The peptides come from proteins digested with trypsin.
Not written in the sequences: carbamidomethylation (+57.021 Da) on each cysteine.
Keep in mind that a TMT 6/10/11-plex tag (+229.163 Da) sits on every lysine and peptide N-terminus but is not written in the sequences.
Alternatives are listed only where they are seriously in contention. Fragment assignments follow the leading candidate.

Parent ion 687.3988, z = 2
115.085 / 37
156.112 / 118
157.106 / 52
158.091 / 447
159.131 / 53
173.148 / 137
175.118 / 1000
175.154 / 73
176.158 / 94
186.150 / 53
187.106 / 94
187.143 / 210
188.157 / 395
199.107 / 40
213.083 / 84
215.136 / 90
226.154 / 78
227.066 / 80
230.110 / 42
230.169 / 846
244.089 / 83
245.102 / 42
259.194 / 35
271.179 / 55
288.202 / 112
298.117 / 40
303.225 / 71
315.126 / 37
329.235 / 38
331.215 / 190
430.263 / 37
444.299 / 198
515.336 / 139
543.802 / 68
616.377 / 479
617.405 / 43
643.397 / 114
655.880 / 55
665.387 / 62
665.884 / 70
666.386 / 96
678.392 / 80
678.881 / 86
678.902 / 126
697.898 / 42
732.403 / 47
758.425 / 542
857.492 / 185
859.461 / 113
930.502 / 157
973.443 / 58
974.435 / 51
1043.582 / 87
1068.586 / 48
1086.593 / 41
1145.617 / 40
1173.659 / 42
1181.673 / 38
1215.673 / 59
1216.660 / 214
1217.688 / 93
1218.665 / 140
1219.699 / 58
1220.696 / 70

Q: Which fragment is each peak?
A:
157.106	y1-H2O
158.091	y1-NH3
175.118	y1
230.169	tag ion
271.179	y2-NH3
288.202	y2
303.225	a1
331.215	b1
444.299	b2
515.336	b3
616.377	y5
643.397	b4
678.392	precursor-H2O++
678.881	precursor-NH3++
758.425	b5
857.492	b6
859.461	y7
930.502	y8
1043.582	y9
1068.586	b8-H2O
1086.593	b8
1181.673	b9-H2O

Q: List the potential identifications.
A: TIAQDVQTIR
Confidence in the match: 99%

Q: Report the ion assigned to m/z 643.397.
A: The peak at m/z 643.397 is the ion b4, which here means the first 4 residues (TIAQ), charge 1+.

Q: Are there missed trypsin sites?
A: No.

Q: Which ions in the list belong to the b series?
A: b1, b2, b3, b4, b5, b6 and b8.

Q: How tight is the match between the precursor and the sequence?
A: -3.4 ppm, based on a calculated m/z of 687.4011.